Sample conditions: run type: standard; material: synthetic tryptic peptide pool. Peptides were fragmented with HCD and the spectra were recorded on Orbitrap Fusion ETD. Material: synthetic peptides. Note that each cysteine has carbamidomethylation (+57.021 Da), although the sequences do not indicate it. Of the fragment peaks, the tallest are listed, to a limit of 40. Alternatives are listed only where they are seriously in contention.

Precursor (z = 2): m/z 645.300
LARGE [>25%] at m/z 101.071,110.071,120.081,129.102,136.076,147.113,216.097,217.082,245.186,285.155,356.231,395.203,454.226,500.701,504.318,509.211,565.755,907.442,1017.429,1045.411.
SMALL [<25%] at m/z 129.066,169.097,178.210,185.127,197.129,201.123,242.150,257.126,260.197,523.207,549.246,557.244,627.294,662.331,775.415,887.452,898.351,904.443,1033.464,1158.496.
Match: AGQESQHCFLL
Estimated confidence: 0.99
Molecular formula: C55H84N16O18S
Calculated mass: 1288.5870 Da
Share of listed intensity explained: 33%
Bond coverage: 6 of 10
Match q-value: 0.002
Peptide ends: one end was not made by the enzyme
Order taken from the database: A1-G2, S5-C8
What each peak is: b9 = 1045.411 | imm(F) = 120.081 | imm(H) = 110.071 | a2 = 101.071 | y2 = 245.186 | a9 = 1017.429 | b10 = 1158.496 | b3 = 257.126 | y7 = 904.443 | y8 = 1033.464 | b8 = 898.351 | b9++ = 523.207 | b2 = 129.066